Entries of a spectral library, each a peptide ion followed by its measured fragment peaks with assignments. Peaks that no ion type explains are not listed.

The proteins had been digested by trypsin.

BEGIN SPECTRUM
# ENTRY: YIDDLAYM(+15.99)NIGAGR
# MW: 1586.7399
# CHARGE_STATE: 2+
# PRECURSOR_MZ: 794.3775
m/z,INTENSITY,ion
249.160,1.000,a2
904.464,0.793,y9-CH4SO
136.075,0.775,imm Y
968.462,0.773,y9
1247.601,0.753,y12-CH4SO
833.426,0.650,y8-CH4SO
897.425,0.613,y8
1311.599,0.596,y12
360.199,0.351,y4
507.209,0.324,b4
344.146,0.308,internal IDD
734.361,0.281,y7
277.157,0.265,b2
1017.546,0.217,y10-CH4SO
587.331,0.212,y6
670.362,0.205,y7-CH4SO
1081.544,0.199,y10
1132.572,0.179,y11-CH4SO
1196.571,0.179,y11
415.182,0.158,internal DDLA
392.181,0.127,b3
232.139,0.100,y2
143.118,0.089,internal IG-CO
473.283,0.076,y5
303.176,0.068,y3
1293.583,0.056,y12-H2O
300.156,0.053,internal DLA
171.113,0.048,internal IG
229.118,0.044,internal ID
201.122,0.029,internal ID-CO
END SPECTRUM
Conf.: 0.99

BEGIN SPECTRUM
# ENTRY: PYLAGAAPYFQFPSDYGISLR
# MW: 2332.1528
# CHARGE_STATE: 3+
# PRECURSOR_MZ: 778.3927
m/z,INTENSITY,ion
1007.517,1.000,y9
120.080,0.477,imm F
1154.583,0.220,y10
644.344,0.212,b7
904.457,0.181,b9
708.407,0.177,y6
910.464,0.170,y8
573.303,0.113,b6
261.123,0.103,b2
233.128,0.086,a2
823.428,0.076,y7
276.135,0.067,internal FQ
136.075,0.059,imm Y
536.252,0.059,internal PYFQ
989.502,0.053,y9-H2O
1051.531,0.050,b10
1282.651,0.050,y11
1179.583,0.049,b11
175.119,0.037,y1
408.191,0.030,internal PYF
445.244,0.030,b4
300.119,0.029,internal PSD
683.320,0.024,internal PYFQF
332.161,0.021,internal APY
248.139,0.016,internal FQ-CO
271.140,0.012,internal AGAA
END SPECTRUM
Conf.: 0.99